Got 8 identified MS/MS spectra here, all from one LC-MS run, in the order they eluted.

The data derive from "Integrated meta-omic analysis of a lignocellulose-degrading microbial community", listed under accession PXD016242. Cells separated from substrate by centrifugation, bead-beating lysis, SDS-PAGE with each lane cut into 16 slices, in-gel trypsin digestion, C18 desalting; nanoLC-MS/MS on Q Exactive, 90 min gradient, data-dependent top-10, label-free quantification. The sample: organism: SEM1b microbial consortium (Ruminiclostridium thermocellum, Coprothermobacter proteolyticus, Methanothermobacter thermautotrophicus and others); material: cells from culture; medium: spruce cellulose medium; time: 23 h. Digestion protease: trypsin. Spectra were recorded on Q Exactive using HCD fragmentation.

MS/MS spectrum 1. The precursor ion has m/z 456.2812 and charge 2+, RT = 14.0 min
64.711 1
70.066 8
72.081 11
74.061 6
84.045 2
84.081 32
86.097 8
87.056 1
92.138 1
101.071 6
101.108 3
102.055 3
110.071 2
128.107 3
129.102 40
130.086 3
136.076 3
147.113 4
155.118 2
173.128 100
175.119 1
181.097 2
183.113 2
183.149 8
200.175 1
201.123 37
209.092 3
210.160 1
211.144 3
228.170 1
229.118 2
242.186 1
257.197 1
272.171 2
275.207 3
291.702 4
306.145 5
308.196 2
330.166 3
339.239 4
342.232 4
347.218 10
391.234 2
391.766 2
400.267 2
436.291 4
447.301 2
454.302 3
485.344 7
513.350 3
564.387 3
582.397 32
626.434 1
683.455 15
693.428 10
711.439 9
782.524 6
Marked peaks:
  147.113 y1
  275.207 y2
  485.344 y4
  582.397 y5
  291.702 y5++
  711.439 y6
  201.123 b2
  330.166 b3
  129.102 y1-H2O
  130.086 y1-NH3
  257.197 y2-H2O
  693.428 y6-H2O
  347.218 y6-H2O++
  183.113 b2-H2O
  74.061 a1
  173.128 a2
  183.149 internal-PL-CO
  211.144 internal-PL
  229.118 internal-VE
  242.186 internal-LK
  308.196 internal-PPL
  339.239 internal-PLK
  436.291 internal-PPLK
  70.066 imm(P)
  72.081 imm(V)
  84.045 imm(E-H2O)
  84.081 imm(K-NH3)
  86.097 imm(L/I)
  101.108 imm(K)
  102.055 imm(E)
Peptide: TVEPPLKK
Reliability: very high
Next best: none close
Elemental formula: C42H74N10O12; Calculated mass: 910.5488 Da; Explained intensity: 82%; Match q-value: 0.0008; Order not fixed by the main ion series: T1-V2, P5-L6
Apparently also in the isolation window: KVGLIKPR (2+, m/z 455.81): y1 175.119, b2 228.170, y2 272.171, y3 400.267, y4 513.350, y5 626.434, y6 683.455, y7 782.524

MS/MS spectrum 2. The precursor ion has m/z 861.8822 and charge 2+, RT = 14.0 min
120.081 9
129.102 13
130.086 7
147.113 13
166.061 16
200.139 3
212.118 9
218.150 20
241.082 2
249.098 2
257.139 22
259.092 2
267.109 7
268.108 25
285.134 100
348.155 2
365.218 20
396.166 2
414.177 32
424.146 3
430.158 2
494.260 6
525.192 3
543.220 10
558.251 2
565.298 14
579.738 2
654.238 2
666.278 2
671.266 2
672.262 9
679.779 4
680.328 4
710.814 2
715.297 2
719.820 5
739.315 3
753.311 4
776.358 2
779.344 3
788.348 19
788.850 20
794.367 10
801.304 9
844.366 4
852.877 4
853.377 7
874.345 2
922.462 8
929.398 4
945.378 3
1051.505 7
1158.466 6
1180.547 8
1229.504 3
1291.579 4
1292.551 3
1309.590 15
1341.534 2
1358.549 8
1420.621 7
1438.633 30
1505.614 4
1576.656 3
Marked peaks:
  147.113 y1
  218.150 y2
  365.218 y3
  494.260 y4
  565.298 y5
  680.328 y6
  794.367 y7
  922.462 y8
  1051.505 y9
  1180.547 y10
  1309.590 y11
  1438.633 y12
  719.820 y12++
  788.348 y13++
  285.134 b2
  414.177 b3
  543.220 b4
  672.262 b5
  801.304 b6
  929.398 b7
  1158.466 b9
  579.738 b9++
  1229.504 b10
  1358.549 b11
  679.779 b11++
  1505.614 b12
  753.311 b12++
  1576.656 b13
  129.102 y1-H2O
  130.086 y1-NH3
  200.139 y2-H2O
  776.358 y7-H2O
  1291.579 y11-H2O
  1420.621 y12-H2O
  710.814 y12-H2O++
  779.344 y13-H2O++
  396.166 b3-H2O
  1341.534 b11-NH3
  671.266 b11-NH3++
  257.139 a2
  852.877 prec-H2O++
  853.377 prec-NH3++
  241.082 internal-EE-H2O
  249.098 internal-HE-H2O
  259.092 internal-EE
  267.109 internal-HE
  348.155 internal-AEF
  430.158 internal-NDAE
  525.192 internal-HEEE
  120.081 imm(F)
  788.850 y13++ iso1
Peptide: FHEEEEKNDAEFAK
Reliability: very high
Next best: none close
Elemental formula: C75H107N19O28; Calculated mass: 1721.7533 Da; Explained intensity: 87%; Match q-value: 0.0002; Order not fixed by the main ion series: none

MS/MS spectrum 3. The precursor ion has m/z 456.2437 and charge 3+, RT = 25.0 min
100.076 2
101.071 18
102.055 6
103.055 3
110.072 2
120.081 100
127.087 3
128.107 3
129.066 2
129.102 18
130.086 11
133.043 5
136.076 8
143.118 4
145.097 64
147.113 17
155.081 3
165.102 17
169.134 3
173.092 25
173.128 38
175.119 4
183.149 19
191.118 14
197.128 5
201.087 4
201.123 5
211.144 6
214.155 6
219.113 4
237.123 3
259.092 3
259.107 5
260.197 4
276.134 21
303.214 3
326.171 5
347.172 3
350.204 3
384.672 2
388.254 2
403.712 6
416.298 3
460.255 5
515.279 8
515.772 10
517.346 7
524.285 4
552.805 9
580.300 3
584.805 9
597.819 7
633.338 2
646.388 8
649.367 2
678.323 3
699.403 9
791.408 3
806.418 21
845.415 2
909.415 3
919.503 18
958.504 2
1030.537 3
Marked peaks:
  147.113 y1
  303.214 y2
  416.298 y3
  517.346 y4
  646.388 y5
  806.418 y6
  403.712 y6++
  919.503 y7
  460.255 y7++
  524.285 y8++
  597.819 y9++
  633.338 y10++
  173.092 b2
  129.102 y1-H2O
  130.086 y1-NH3
  1030.537 y8-NH3
  515.279 y8-H2O++
  515.772 y8-NH3++
  155.081 b2-H2O
  145.097 a2
  191.118 internal-AF-CO
  219.113 internal-AF
  276.134 internal-FQ
  347.172 internal-AFQ
  101.071 imm(Q)
  102.055 imm(E)
  120.081 imm(F)
  133.043 imm(C(cam))
Peptide: TAFQIC(cam)ETLRK
Reliability: very high
Next best: none close
Elemental formula: C59H99N17O18S; Calculated mass: 1365.7075 Da; Explained intensity: 67%; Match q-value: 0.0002; Order not fixed by the main ion series: none

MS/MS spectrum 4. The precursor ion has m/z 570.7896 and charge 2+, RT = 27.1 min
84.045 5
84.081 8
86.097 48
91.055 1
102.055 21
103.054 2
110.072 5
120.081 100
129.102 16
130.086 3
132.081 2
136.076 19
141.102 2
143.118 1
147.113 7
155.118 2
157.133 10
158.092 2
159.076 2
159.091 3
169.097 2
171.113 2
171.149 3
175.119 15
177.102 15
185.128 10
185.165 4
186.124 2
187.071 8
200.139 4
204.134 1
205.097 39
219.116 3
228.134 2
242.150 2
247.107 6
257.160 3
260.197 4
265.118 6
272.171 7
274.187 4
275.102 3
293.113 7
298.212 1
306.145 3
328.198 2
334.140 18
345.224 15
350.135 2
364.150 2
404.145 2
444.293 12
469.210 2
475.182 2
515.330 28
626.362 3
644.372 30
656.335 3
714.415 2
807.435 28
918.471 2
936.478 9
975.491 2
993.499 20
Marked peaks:
  175.119 y1
  274.187 y2
  345.224 y3
  444.293 y4
  515.330 y5
  644.372 y6
  807.435 y7
  936.478 y8
  993.499 y9
  205.097 b2
  334.140 b3
  158.092 y1-NH3
  257.160 y2-NH3
  328.198 y3-NH3
  626.362 y6-H2O
  918.471 y8-H2O
  975.491 y9-H2O
  177.102 a2
  306.145 a3
  143.118 internal-AV-CO
  159.076 internal-GE-CO
  171.113 internal-AV
  187.071 internal-GE
  242.150 internal-AVA
  265.118 internal-EY-CO
  275.102 internal-EY-H2O
  293.113 internal-EY
  350.135 internal-GEY
  364.150 internal-YEA
  84.045 imm(E-H2O)
  102.055 imm(E)
  120.081 imm(F)
  136.076 imm(Y)
Peptide: FGEYEAVAVR
Reliability: very high
Next best: none close
Elemental formula: C52H77N13O16; Calculated mass: 1139.5611 Da; Explained intensity: 72%; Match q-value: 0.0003; Order not fixed by the main ion series: none

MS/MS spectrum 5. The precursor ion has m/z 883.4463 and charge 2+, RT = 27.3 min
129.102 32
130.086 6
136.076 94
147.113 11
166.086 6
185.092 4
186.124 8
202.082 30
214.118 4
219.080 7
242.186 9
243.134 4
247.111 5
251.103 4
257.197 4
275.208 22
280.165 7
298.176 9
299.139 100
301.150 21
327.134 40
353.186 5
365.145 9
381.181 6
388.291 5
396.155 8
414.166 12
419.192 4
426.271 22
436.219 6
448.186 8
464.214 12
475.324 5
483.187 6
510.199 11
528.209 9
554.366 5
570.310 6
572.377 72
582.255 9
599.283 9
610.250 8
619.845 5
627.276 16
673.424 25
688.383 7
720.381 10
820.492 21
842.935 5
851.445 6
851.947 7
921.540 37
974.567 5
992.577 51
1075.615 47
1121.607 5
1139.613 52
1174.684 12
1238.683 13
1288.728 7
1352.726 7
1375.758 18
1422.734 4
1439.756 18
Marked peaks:
  147.113 y1
  275.208 y2
  388.291 y3
  475.324 y4
  572.377 y5
  673.424 y6
  820.492 y7
  921.540 y8
  992.577 y9
  1139.613 y10
  570.310 y10++
  1238.683 y11
  619.845 y11++
  1352.726 y12
  1439.756 y13
  720.381 y13++
  327.134 b2
  414.166 b3
  528.209 b4
  627.276 b5
  129.102 y1-H2O
  130.086 y1-NH3
  257.197 y2-H2O
  554.366 y5-H2O
  974.567 y9-H2O
  1075.615 y10-CH4SO
  1121.607 y10-H2O
  1174.684 y11-CH4SO
  1288.728 y12-CH4SO
  1375.758 y13-CH4SO
  1422.734 y13-NH3
  688.383 y13-CH4SO++
  396.155 b3-H2O
  510.199 b4-H2O
  610.250 b5-NH3
  299.139 a2
  599.283 a5
  851.445 prec-CH4SO++
  185.092 internal-PS
  186.124 internal-NV-CO
  202.082 internal-SN
  214.118 internal-NV
  219.080 internal-M(ox)A
  242.186 internal-LK
  247.111 internal-VM(ox)
  251.103 internal-YS
  280.165 internal-PSL-H2O
  298.176 internal-PSL
  301.150 internal-SNV
  365.145 internal-YSN
  426.271 internal-PSLK
  448.186 internal-SNVM(ox)
  464.214 internal-YSNV
  136.076 imm(Y)
  851.947 prec-CH4SO++ iso1
Peptide: YYSNVM(ox)ATFTPSLKK
Reliability: very high
Next best: none close
Elemental formula: C81H124N18O24S; Calculated mass: 1764.8757 Da; Explained intensity: 95%; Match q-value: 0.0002; Order not fixed by the main ion series: none

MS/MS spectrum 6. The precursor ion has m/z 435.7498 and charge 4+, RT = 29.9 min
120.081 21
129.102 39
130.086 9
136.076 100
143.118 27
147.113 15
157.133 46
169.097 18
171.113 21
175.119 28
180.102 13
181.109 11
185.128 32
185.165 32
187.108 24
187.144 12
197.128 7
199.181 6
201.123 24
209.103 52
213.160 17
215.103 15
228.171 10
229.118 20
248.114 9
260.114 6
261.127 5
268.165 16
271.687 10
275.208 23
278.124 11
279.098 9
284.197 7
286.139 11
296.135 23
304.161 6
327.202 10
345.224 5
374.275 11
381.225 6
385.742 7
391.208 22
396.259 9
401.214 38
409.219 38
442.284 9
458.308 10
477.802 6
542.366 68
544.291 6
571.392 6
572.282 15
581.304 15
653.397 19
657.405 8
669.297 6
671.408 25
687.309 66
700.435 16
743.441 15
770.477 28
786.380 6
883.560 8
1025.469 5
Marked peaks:
  147.113 y1
  275.208 y2
  374.275 y3
  542.366 y5
  271.687 y5++
  671.408 y6
  770.477 y7
  385.742 y7++
  883.560 y8
  442.284 y8++
  477.802 y9++
  209.103 b2
  296.135 b3
  409.219 b4
  572.282 b5
  687.309 b6
  786.380 b7
  129.102 y1-H2O
  130.086 y1-NH3
  653.397 y6-H2O
  327.202 y6-H2O++
  278.124 b3-H2O
  391.208 b4-H2O
  669.297 b6-H2O
  181.109 a2
  381.225 a4
  544.291 a5
  143.118 internal-VA-CO
  157.133 internal-AL-CO
  169.097 internal-PA
  171.113 internal-VA
  185.128 internal-AL
  185.165 internal-LV-CO
  187.108 internal-DV-CO
  201.123 internal-SL
  213.160 internal-LV
  215.103 internal-DV
  228.171 internal-VK
  229.118 internal-VE
  268.165 internal-PAV
  279.098 internal-YD
  284.197 internal-VAL
  286.139 internal-DVA
  396.259 internal-PAVK
  136.076 imm(Y)
Peptide: HASLYDVALVEPAVKK
Reliability: very high
Next best: none close
Elemental formula: C80H130N20O23; Calculated mass: 1738.9618 Da; Explained intensity: 81%; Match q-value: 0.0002; Order not fixed by the main ion series: H1-A2, P12-A13

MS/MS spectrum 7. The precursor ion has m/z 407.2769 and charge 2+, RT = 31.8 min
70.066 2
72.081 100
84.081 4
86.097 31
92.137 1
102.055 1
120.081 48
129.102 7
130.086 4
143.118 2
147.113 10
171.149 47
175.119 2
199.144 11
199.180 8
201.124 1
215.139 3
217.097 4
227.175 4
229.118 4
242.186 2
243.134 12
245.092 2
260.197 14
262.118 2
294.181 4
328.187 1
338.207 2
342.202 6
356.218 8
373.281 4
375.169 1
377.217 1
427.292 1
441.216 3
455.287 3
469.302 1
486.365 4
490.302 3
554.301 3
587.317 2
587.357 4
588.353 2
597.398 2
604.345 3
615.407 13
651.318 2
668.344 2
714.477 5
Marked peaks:
  147.113 y1
  260.197 y2
  373.281 y3
  486.365 y4
  615.407 y5
  714.477 y6
  199.144 b2
  328.187 b3
  129.102 y1-H2O
  130.086 y1-NH3
  242.186 y2-H2O
  597.398 y5-H2O
  171.149 a2
  199.180 internal-LI-CO
  201.124 internal-VE-CO
  215.139 internal-EL-CO
  227.175 internal-LI
  229.118 internal-VE
  243.134 internal-EL
  338.207 internal-ELI-H2O
  342.202 internal-VEL
  356.218 internal-ELI
  455.287 internal-VELI
  469.302 internal-ELII
  72.081 imm(V)
  84.081 imm(K-NH3)
  86.097 imm(L/I)
  102.055 imm(E)
Peptide: VVELIIK
Reliability: very high
Next best: none close
Elemental formula: C39H72N8O10; Calculated mass: 812.5371 Da; Explained intensity: 77%; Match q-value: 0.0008; Order not fixed by the main ion series: none

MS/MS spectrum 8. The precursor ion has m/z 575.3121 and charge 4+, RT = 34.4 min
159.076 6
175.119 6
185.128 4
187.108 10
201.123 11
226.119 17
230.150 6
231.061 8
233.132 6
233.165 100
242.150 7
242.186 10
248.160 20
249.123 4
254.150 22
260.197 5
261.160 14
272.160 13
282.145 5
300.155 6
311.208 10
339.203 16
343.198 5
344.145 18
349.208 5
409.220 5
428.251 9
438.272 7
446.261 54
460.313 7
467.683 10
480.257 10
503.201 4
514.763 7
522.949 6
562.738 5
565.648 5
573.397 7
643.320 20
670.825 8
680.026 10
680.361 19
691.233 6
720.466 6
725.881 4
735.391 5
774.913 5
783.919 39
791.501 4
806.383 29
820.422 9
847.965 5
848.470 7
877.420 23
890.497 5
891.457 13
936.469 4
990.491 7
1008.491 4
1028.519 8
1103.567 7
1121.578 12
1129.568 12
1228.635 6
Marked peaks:
  248.160 y2
  349.208 y3
  446.261 y4
  820.422 y7
  891.457 y8
  1028.519 y9
  514.763 y9++
  1129.568 y10
  1228.635 y11
  735.391 y14++
  783.919 y15++
  522.949 y15+++
  847.965 y16++
  565.648 y16+++
  680.026 y19+++
  261.160 b2
  230.150 y2-H2O
  428.251 y4-H2O
  774.913 y15-H2O++
  233.165 a2
  185.128 internal-AI
  201.123 internal-VT
  226.119 internal-PGA
  231.061 internal-DD
  242.150 internal-GAI
  242.186 internal-IK
  282.145 internal-PTT-H2O
  300.155 internal-PTT
  339.203 internal-PGAI
  344.145 internal-IDD
  409.220 internal-VTHA
  438.272 internal-PGAIV
  680.361 y19+++ iso1
  848.470 y16++ iso1
Peptide: FIDDIKPGAIVTHAC(cam)TIPTTK
Reliability: very high
Next best: none close
Elemental formula: C103H168N26O31S; Calculated mass: 2297.2090 Da; Explained intensity: 64%; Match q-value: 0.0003; Order not fixed by the main ion series: F1-I2, D3-I5, G8-I10, C15-I17, T20-K21